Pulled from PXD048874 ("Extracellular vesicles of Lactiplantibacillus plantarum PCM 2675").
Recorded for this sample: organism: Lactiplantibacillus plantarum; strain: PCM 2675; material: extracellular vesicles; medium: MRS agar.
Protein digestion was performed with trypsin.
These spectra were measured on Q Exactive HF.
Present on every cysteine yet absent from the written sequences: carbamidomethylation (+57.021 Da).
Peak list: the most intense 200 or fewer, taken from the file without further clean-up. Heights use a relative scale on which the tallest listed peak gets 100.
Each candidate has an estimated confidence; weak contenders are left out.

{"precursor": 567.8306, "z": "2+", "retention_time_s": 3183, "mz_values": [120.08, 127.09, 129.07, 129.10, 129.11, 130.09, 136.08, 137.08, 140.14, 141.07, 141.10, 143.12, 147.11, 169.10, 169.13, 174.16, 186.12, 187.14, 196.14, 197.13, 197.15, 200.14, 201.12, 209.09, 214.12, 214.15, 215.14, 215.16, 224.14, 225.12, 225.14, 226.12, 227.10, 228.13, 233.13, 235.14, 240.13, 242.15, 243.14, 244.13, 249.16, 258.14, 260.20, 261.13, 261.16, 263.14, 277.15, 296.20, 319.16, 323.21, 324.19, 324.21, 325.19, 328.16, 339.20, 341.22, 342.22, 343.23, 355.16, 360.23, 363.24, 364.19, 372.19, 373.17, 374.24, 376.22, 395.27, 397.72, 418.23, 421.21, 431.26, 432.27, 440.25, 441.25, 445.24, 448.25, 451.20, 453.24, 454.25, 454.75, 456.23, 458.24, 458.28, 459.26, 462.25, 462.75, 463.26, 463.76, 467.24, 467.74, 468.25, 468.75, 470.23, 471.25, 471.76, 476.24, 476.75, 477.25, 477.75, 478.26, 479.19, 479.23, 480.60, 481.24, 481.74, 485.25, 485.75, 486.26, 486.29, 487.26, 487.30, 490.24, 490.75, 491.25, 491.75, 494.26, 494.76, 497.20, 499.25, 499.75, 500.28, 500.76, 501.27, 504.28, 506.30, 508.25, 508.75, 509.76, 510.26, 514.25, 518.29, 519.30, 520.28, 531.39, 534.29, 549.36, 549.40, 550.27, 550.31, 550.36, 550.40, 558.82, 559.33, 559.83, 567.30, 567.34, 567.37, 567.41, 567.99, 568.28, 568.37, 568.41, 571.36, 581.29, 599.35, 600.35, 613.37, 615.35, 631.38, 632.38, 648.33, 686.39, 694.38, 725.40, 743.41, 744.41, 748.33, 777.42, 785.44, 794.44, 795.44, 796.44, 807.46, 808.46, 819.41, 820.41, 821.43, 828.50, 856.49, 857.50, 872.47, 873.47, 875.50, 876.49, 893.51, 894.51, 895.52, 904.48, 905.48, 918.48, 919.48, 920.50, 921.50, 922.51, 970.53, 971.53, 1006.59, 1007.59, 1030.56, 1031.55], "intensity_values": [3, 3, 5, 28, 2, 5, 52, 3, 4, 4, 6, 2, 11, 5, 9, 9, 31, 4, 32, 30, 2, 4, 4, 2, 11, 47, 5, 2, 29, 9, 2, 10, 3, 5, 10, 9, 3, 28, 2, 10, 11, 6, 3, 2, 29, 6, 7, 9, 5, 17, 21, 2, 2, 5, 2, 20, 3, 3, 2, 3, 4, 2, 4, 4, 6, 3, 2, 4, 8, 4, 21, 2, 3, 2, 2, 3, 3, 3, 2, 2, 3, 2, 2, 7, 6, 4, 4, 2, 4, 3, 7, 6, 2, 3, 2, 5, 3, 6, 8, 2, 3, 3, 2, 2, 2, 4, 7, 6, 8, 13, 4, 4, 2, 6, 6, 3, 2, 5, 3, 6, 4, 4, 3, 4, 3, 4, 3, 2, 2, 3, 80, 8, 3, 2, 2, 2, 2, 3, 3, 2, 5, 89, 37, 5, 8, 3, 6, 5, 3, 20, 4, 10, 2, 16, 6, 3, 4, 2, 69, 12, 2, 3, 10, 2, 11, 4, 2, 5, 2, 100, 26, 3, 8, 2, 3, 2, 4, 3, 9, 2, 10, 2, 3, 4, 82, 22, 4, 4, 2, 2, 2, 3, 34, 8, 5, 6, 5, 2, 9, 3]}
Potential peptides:
#1 QLVYLSGLNK [0.99]
Modifications: none
Theoretical neutral mass: 1133.6445 Da
Intensity explained: 61%
Bond coverage: 9 of 9
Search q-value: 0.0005
Ions assigned: y1 147.11; y2 261.16; y3 374.24; y4 431.26; y5 518.29; y6 631.38; y7 794.44; y7²⁺ 397.72; y8 893.51; y9 1006.59; b2 242.15; b3 341.22; b4 504.28; y1-H2O 129.10; y1-NH3 130.09; y2-H2O 243.14; y2-NH3 244.13; y5-H2O 500.28; y5-NH3 501.27; y6-H2O 613.37; y7-NH3 777.42; y8-H2O 875.50; y8-NH3 876.49; b2-H2O 224.14; b2-NH3 225.12; b3-H2O 323.21; b3-NH3 324.19; b4-NH3 487.26; b5-H2O 599.35; b6-H2O 686.39; b7-H2O 743.41; b8-H2O 856.49; b9-H2O 970.53; b9-NH3 971.53; a2 214.15; parent-H2O²⁺ 558.82; internal-LN-CO 200.14; internal-LS 201.12; internal-LN 228.13; internal-VY-CO 235.14; internal-LSG-H2O 240.13; internal-YL-CO 249.16; internal-LSG 258.14; internal-VY 263.14; internal-YL 277.15; internal-YLS 364.19; internal-SGLN 372.19; internal-LVY 376.22; internal-YLSG 421.21; internal-VYLS 463.26; immonium Y 136.08; immonium Y isotope 137.08; a2 isotope 215.16; b2-H2O isotope 225.14; b3-H2O isotope 324.21; b3-NH3 isotope 325.19; b3 isotope 342.22; y4 isotope 432.27; y5 isotope 519.30; parent-H2O²⁺ isotope 559.33; parent-H2O²⁺ 2nd isotope 559.83; y6 isotope 632.38; b7-H2O isotope 744.41; y7 isotope 795.44; y7 2nd isotope 796.44; b8-H2O isotope 857.50; y8 isotope 894.51; y8 2nd isotope 895.52; y9 isotope 1007.59
Further peaks fit a co-eluting peptide: NVNLIYVGDK (2+), giving b2 214.12; y3 319.16; b3 328.16; y4 418.23; b4 441.25; y5 581.29; y6 694.38; y7 807.46; y8 921.50